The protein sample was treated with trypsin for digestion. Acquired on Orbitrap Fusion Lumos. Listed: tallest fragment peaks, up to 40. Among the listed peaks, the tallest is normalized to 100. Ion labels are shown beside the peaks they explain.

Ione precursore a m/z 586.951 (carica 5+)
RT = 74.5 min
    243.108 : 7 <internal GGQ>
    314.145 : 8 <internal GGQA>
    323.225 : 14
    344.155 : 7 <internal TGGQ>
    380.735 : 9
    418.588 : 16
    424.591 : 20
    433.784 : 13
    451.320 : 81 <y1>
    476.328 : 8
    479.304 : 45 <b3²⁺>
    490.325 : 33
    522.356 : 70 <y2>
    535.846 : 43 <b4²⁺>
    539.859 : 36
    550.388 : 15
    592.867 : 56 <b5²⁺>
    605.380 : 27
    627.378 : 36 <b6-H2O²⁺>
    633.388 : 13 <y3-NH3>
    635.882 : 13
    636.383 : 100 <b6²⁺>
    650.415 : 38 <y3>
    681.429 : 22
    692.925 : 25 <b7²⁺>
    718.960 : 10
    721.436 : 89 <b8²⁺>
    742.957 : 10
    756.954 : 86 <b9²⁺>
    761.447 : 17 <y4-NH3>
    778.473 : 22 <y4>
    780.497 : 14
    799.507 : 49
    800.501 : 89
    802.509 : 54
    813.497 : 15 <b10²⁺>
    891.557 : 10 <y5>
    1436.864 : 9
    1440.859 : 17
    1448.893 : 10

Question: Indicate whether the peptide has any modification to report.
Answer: Yes, record a TMTpro tag on the N-terminus, a TMTpro tag on K1 and a TMTpro tag on K20.

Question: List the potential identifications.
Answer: [TMTpro]-K[TMTpro]GYINSLGALTGGQALQQAK[TMTpro]
Certainty: 99%

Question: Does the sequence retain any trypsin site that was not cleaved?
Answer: The enzyme failed to cut after K1, giving a count of 1.

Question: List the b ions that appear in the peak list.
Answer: b3, b4, b5, b6, b7, b8, b9 and b10.

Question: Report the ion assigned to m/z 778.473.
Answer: Assignment for m/z 778.473: y4, i.e. the last 4 residues (QQAK), charge 1+.